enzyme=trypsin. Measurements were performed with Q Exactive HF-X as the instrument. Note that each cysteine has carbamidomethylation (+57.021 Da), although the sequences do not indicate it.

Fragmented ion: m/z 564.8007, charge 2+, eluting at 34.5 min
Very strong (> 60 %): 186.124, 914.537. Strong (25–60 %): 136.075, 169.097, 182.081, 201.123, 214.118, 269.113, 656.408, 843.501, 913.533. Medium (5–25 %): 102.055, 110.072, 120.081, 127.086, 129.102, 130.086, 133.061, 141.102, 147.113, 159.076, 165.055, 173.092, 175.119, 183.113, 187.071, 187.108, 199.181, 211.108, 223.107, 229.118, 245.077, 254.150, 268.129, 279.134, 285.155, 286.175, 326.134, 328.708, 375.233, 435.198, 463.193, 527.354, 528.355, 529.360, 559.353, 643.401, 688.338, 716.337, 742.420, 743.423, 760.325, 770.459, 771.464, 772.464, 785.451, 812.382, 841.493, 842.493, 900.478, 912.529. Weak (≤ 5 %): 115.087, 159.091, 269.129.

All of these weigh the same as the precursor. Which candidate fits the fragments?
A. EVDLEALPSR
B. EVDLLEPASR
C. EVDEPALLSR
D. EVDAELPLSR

(C)
How many b and y ions does each candidate match? 4 for A, 4 for B, 8 for C and 5 for D.

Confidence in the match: 0.99
Peaks accounted for:
y(1): 175.119
y(3): 375.233
y(5): 559.353
y(6): 656.408
y(6)++: 328.708
y(7): 785.451
y(8): 900.478
b(2): 229.118
b(2)-H2O: 211.108
b(3)-H2O: 326.134
a(1): 102.055
a(2): 201.123